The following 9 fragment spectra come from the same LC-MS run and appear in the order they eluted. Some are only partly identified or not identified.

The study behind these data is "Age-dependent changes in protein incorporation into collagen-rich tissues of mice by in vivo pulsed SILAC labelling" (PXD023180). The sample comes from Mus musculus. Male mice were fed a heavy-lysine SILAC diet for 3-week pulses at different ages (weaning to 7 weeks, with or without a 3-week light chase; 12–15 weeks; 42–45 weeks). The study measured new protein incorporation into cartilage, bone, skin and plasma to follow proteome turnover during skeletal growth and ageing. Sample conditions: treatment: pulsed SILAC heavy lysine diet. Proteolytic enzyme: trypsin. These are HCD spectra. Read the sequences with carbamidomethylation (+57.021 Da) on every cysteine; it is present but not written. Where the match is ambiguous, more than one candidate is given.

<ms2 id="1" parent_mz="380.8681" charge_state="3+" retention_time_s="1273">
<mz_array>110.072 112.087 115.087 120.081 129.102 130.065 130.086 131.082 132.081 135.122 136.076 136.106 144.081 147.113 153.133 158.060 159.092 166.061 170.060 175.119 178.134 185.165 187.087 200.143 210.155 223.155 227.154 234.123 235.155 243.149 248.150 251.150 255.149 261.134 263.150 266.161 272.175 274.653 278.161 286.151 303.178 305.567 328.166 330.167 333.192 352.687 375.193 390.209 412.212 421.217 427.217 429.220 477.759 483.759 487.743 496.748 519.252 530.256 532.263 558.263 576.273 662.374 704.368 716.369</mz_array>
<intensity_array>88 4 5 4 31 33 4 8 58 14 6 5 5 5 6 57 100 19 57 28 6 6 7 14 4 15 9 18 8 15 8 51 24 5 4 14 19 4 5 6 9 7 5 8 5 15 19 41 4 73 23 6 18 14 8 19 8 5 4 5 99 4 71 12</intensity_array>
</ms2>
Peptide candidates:
  WLHKGESQR (almost certain)
Ions assigned:
110.072  H immonium
112.087  R-NH3 immonium
159.092  W immonium
175.119  y1
223.155  internal LH-CO
251.150  internal LH
266.161  internal HK
272.175  a2
274.653  b4-NH3^2
286.151  y2-NH3
303.178  y2
352.687  y6^2
375.193  precursor-NH3^3
390.209  y3
412.212  y7-H2O^2
421.217  y7^2
477.759  y8^2
519.252  y4
558.263  y5-H2O
576.273  y5
704.368  y6

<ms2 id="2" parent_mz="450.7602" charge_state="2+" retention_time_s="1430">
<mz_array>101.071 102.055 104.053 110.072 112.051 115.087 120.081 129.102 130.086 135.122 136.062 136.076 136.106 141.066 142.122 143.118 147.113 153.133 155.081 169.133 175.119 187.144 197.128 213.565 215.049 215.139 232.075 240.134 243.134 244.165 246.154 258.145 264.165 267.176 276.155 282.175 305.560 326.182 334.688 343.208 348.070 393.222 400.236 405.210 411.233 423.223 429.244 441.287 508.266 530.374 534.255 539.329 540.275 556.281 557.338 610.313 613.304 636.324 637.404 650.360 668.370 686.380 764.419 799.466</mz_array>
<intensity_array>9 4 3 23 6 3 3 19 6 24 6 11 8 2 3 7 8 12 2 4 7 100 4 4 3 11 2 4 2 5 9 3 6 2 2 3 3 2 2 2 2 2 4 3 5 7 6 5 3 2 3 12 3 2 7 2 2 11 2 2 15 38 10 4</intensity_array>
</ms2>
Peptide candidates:
  TLEAKNPK (more likely than not)
Ions assigned:
102.055  E immonium
129.102  y1-H2O
130.086  y1-NH3
147.113  y1
187.144  a2
197.128  b2-H2O
215.139  b2
243.134  internal LE
244.165  y2
334.688  y6-H2O^2
400.236  y7^2
411.233  internal AKNP
557.338  y5
668.370  y6-H2O
686.380  y6
799.466  y7

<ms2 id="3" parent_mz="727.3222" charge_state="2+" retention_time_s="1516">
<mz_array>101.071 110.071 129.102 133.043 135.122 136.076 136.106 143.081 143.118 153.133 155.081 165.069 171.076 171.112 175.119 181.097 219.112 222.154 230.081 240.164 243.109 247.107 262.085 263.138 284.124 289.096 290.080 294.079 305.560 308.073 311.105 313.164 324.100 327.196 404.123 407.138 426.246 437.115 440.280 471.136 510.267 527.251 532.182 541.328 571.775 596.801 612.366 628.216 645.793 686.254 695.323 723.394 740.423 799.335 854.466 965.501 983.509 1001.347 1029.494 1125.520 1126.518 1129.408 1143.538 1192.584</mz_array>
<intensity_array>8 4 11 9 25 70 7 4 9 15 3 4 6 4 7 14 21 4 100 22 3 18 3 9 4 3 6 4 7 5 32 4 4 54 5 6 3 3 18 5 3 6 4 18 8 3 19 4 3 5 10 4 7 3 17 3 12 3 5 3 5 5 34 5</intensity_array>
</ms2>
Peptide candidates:
  YM(ox)CENQATISSK(+6) (almost certain)
Ions assigned:
101.071  Q immonium
133.043  C(cam) immonium
135.122  y1-H2O
136.076  Y immonium
136.106  y1-NH3
153.133  y1
222.154  y2-H2O
240.164  y2
243.109  internal NQ
247.107  b2-CH4SO
262.085  internal CE-CO
290.080  internal CE
308.073  internal M(ox)C
311.105  b2
327.196  y3
404.123  internal CEN
407.138  b3-CH4SO
437.115  internal M(ox)CE
440.280  y4
471.136  b3
532.182  internal CENQ
541.328  y5
612.366  y6
645.793  y11^2
695.323  precursor-CH4SO^2
723.394  y7-NH3
740.423  y7
854.466  y8
965.501  y9-H2O
983.509  y9
1125.520  y10-H2O
1126.518  y10-NH3
1143.538  y10

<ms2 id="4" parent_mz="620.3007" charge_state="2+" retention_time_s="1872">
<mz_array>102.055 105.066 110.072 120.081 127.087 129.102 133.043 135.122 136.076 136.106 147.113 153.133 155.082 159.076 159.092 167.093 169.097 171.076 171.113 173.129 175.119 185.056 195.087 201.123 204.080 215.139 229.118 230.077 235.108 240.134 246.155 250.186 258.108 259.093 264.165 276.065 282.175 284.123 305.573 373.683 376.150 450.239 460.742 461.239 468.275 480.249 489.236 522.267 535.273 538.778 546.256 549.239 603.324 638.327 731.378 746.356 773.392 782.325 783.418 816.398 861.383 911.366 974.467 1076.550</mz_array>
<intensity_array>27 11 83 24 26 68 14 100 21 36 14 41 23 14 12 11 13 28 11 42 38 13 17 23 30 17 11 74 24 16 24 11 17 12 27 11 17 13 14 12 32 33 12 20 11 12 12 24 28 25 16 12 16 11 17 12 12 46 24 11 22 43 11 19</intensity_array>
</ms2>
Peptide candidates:
  DFGHTVDSVEK(+6) (highly likely)
Ions assigned:
102.055  E immonium
110.072  H immonium
120.081  F immonium
135.122  y1-H2O
136.106  y1-NH3
153.133  y1
235.108  a2
264.165  y2-H2O
282.175  y2
460.742  y8^2
468.275  y4
480.249  y9-H2O^2
783.418  y7

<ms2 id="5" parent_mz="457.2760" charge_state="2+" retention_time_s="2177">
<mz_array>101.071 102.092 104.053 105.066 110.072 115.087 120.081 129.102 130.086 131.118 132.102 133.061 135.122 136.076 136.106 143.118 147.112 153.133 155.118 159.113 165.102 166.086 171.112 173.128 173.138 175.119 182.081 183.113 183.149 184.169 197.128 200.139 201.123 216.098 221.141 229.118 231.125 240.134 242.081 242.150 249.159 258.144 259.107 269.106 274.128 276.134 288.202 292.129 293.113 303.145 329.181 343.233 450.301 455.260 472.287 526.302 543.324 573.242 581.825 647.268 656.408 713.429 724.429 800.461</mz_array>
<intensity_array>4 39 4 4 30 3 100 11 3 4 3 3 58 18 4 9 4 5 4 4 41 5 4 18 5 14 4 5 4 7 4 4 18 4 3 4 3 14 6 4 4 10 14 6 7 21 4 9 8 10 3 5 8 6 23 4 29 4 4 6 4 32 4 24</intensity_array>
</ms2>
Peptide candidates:
  LSGIAPSIR (almost certain)
Ions assigned:
173.128  a2
175.119  y1
183.113  b2-H2O
201.123  b2
240.134  b3-H2O
242.150  internal GIA
258.144  b3
288.202  y2
329.181  internal SGIA
455.260  y4-NH3
472.287  y4
526.302  y5-NH3
543.324  y5
656.408  y6
713.429  y7
800.461  y8

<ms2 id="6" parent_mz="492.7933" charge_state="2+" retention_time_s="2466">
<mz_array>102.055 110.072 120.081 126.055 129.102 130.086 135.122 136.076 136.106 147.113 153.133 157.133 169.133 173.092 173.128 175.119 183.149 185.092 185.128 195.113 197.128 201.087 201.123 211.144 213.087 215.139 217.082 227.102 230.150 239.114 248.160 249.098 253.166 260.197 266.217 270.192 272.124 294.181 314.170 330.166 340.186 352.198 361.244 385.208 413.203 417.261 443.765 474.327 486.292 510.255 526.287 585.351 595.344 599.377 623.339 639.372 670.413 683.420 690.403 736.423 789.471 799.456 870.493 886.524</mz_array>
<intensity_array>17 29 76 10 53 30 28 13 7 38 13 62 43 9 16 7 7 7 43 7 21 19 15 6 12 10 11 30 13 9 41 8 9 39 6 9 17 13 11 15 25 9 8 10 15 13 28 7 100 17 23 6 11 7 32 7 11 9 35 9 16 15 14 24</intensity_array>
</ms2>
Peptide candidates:
  TVNYIQLK(+6) (about even)
  EAKGLPELK (less likely)
Ions assigned (top candidate):
135.122  y1-H2O
136.076  Y immonium
136.106  y1-NH3
153.133  y1
173.128  a2
201.123  b2
266.217  y2
670.413  y5

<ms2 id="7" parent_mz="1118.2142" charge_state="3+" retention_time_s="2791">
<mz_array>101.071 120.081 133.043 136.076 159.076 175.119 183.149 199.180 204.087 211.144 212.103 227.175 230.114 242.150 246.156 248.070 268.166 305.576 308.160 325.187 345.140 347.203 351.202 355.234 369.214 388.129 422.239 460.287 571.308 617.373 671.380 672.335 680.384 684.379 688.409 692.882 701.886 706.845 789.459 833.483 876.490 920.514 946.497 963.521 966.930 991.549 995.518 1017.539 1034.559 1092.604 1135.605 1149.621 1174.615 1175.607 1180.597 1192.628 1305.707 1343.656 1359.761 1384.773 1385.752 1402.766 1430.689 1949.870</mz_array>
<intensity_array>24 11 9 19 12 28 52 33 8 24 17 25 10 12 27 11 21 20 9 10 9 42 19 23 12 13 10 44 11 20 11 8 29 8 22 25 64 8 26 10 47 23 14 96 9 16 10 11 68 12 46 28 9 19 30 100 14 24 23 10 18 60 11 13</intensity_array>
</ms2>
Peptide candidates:
  ILQTDLSHSGQYSCSASNPLGTASSTARLTAR picked at isotope +2 (about even)
  ILQTDLSHSGQYSCSASN(deam)PLGTASSTARLTAR picked at isotope +1 (about even)
Ions assigned (top candidate):
101.071  Q immonium
133.043  C(cam) immonium
136.076  Y immonium
175.119  y1
199.180  a2
212.103  internal GTA-H2O
227.175  b2
230.114  internal GTA
246.156  y2
268.166  internal PLG
325.187  internal NPL
345.140  internal QTD
347.203  y3
355.234  b3
369.214  internal PLGT
460.287  y4
571.308  b5
672.335  b12^2
692.882  y14-NH3^2
706.845  b13-H2O^2
966.930  b18-NH3^2
995.518  b9
1174.615  y12-NH3
1180.597  b11
1343.656  b12
1430.689  b13
1949.870  b18

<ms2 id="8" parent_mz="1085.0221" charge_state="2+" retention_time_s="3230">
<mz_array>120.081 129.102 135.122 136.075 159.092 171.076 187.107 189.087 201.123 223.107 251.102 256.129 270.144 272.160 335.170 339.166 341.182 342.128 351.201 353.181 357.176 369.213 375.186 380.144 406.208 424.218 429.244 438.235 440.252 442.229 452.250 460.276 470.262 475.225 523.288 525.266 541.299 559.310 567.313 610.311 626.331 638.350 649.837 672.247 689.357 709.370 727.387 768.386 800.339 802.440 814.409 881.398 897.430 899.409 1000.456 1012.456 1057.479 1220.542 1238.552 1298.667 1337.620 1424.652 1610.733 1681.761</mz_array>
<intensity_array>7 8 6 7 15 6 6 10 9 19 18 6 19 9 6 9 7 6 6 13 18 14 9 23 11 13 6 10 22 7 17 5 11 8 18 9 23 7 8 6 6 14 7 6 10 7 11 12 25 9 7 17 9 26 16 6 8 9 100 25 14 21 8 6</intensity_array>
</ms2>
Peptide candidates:
  TSVSLAWSVPEDEGGSKVTGY (almost certain)
Ions assigned:
136.075  Y immonium
159.092  W immonium
171.076  b2-H2O
187.107  internal SV
189.087  b2
201.123  internal SL
270.144  b3-H2O
272.160  internal SLA
342.128  internal PED
357.176  b4-H2O
375.186  b4
470.262  b5-H2O
541.299  b6-H2O
559.310  b6
567.313  y5
768.386  y8
814.409  b8-H2O
897.430  y9
1012.456  y10
1220.542  y12-H2O
1238.552  y12
1337.620  y13
1424.652  y14
1610.733  y15
1681.761  y16

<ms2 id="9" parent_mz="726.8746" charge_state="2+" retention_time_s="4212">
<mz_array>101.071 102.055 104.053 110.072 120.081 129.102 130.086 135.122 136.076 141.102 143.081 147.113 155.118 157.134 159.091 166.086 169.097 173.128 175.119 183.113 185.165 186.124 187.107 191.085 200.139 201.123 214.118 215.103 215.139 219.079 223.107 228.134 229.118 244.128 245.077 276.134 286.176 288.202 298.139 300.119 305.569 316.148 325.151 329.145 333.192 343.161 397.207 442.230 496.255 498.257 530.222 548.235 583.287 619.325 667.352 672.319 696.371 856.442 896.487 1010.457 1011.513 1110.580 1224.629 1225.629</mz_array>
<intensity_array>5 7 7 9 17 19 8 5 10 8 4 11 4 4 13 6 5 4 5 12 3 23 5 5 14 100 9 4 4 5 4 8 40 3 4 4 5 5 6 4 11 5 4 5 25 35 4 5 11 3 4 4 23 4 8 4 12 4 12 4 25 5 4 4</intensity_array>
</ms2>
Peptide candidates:
  DLNVDSIISYWK (almost certain)
Ions assigned:
129.102  y1-H2O
130.086  y1-NH3
136.076  Y immonium
147.113  y1
159.091  W immonium
186.124  internal NV-CO
187.107  internal VD-CO
200.139  internal LN-CO
201.123  a2
214.118  internal NV
215.103  internal VD
228.134  internal LN
229.118  b2
298.139  internal DSI-H2O
316.148  internal DSI
325.151  b3-H2O
329.145  internal NVD
333.192  y2
343.161  b3
442.230  b4
496.255  y3
583.287  y4
696.371  y5
896.487  y7
1011.513  y8
1110.580  y9
1224.629  y10
1225.629  y10 isotope